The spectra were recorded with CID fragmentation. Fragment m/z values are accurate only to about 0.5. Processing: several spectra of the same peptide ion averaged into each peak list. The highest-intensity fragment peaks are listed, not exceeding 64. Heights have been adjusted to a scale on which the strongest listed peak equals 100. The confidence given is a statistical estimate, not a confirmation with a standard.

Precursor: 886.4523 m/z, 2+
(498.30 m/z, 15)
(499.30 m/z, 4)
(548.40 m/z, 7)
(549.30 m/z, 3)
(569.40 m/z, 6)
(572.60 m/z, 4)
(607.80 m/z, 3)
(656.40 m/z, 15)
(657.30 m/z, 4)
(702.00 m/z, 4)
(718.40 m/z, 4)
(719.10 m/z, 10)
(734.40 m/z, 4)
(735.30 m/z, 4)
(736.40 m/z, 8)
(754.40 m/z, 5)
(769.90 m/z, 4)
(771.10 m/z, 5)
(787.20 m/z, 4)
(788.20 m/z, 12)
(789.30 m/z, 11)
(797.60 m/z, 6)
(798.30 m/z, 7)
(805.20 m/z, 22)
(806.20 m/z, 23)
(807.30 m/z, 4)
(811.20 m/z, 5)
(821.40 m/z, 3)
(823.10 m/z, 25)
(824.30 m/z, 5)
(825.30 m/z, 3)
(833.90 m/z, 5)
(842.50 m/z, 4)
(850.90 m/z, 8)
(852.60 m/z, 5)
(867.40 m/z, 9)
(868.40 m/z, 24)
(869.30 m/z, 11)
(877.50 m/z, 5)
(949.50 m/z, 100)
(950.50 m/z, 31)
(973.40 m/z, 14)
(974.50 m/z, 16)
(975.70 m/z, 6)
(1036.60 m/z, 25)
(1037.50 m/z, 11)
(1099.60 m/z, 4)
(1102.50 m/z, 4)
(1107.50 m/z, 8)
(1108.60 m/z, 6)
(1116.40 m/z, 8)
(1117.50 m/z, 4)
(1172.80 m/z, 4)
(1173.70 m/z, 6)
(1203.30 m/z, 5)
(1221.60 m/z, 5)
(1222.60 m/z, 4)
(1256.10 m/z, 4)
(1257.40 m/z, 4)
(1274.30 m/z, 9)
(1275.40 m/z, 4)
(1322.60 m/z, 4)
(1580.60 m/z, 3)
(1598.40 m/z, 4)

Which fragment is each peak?
y4 = 498.30, y5 = 569.40, y6 = 656.40, y8 = 852.60, y9 = 949.50, y10 = 1036.60, y11 = 1107.50, y12 = 1221.60, y13 = 1322.60, b7 = 736.40, b8 = 823.10, b11 = 1116.40, b13 = 1274.30, b7-H2O = 718.40, b7-NH3 = 719.10, b8-H2O = 805.20, b8-NH3 = 806.20, b13-NH3 = 1257.40, b16-NH3 = 1580.60, p-H2O++ = 877.50, y4 isotope = 499.30, y6 isotope = 657.30, b8-NH3 isotope = 807.30, y9 isotope = 950.50, y10 isotope = 1037.50, y11 isotope = 1108.60, b11 isotope = 1117.50, y12 isotope = 1222.60, b13 isotope = 1275.40

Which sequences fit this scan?
NGDYTNASPPVSAPLLR [99%]

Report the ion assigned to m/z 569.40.
mz=569.40; ion=y5; description=the last 5 residues (APLLR), charge 1+

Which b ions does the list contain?
b7, b8, b11 and b13.

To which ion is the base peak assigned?
m/z: 949.50 | Ion: y9 | Description: the last 9 residues (PPVSAPLLR), charge 1+

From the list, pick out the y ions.
y4, y5, y6, y8, y9, y10, y11, y12 and y13.